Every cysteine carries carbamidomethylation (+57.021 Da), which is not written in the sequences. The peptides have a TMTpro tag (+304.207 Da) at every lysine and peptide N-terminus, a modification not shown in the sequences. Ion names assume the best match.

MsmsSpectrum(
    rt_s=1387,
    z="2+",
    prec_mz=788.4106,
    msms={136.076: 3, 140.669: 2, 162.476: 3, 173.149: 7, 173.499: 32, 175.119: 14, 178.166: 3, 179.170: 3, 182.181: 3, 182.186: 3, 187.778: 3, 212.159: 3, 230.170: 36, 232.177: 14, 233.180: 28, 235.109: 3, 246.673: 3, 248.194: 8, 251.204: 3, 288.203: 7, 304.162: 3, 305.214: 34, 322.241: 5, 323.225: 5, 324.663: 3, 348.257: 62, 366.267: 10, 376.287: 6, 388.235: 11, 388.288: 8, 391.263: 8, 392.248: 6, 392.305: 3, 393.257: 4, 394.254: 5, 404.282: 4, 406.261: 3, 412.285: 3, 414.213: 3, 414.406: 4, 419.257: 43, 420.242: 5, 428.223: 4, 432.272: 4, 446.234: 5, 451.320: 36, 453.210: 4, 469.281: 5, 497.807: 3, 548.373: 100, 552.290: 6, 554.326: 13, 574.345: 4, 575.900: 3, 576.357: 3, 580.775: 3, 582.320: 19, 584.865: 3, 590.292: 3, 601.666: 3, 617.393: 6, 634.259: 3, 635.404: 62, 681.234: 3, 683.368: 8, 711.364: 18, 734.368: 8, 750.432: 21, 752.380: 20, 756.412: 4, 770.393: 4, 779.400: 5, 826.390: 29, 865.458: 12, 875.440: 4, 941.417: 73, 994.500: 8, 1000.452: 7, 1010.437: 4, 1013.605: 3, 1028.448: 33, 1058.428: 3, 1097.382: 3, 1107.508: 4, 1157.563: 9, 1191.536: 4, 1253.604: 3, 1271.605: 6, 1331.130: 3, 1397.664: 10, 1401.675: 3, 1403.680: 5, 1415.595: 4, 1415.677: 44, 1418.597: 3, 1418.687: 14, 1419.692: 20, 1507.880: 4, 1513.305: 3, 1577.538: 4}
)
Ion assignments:
- 451.320: y_1 +K
- 548.373: y_2 +P
- 635.404: y_3 +S
- 750.432: y_4 +D
- 865.458: y_5 +D
- 994.500: y_6 +E
- 1157.563: y_7 +Y
- 419.257: b_1 +N
- 582.320: b_2 +Y
- 711.364: b_3 +E
- 826.390: b_4 +D
- 941.417: b_5 +D
- 1028.448: b_6 +S
- 617.393: y_3-H2O
- 1010.437: b_6-H2O
- 391.263: a_1
- 554.326: a_2
- 683.368: a_3
- 1000.452: a_6
- 779.400: precursor-H2O^2
- 136.076: immonium Y
- 305.214: cleaved tag
Proposed peptide: NYEDDSPK 99%
Modifications: only the fixed ones; Chemical formula: C56[13C]14H108N12[15N]4O24; Error: -0.4 ppm; Share of listed intensity explained: 49%; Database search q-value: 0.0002; Source protein: Coagulation factor V (F5, A0A0G2K3W2); Species: Rattus norvegicus; Precursor neutral mass: 1574.807 Da; Residues the ladder does not order: none

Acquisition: Biological source: Rattus norvegicus. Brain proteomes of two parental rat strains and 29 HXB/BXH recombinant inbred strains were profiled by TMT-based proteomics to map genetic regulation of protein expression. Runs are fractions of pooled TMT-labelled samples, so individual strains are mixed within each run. The sample was digested using trypsin. Tandem mass spectra were obtained on Orbitrap Fusion by means of HCD fragmentation.